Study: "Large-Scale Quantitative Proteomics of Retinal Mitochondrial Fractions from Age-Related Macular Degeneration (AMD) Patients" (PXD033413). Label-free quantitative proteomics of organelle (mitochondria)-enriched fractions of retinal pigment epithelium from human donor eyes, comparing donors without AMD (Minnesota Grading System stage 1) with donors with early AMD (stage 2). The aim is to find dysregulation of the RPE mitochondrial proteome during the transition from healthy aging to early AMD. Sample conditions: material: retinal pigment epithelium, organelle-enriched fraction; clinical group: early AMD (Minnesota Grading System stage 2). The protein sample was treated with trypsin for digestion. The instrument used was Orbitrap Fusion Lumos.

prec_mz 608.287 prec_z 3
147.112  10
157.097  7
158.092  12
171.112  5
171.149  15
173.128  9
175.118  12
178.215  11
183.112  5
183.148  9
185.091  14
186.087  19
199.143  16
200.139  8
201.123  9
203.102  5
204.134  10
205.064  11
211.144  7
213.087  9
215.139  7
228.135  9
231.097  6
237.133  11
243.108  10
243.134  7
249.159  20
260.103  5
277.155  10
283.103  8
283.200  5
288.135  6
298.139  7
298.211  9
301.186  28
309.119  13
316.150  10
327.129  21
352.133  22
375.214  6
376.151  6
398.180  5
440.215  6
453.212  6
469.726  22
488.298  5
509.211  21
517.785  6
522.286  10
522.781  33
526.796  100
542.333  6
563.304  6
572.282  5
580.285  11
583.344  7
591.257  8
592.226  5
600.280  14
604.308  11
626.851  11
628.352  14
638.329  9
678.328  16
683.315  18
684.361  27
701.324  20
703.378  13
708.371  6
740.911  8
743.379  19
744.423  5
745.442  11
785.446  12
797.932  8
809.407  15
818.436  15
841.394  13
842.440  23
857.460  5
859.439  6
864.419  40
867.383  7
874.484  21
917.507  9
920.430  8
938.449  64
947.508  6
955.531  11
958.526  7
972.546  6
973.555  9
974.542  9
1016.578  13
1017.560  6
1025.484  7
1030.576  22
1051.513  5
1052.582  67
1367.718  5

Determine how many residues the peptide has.
Its length is 16 residues.

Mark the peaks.
147.11: y1 | 563.30: y5 | 678.33: y6 | 841.39: y7 | 938.45: y8 | 469.73: y8++ | 1025.48: y9 | 237.13: b2 | 453.21: b4 | 600.28: b5 | 701.32: b6 | 920.43: y8-H2O | 683.32: b6-H2O | 867.38: b8-H2O | 572.28: a5

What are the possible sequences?
VHTDFTPSPYDTDSLK (almost certain, 99%)
Probably co-isolated: ETNLDSLPLVDTHSKR/3 at m/z 608.99, with 175.12: y1 | 231.10: b2 | 628.35: y5 | 743.38: y6 | 955.53: y8 | 1052.58: y9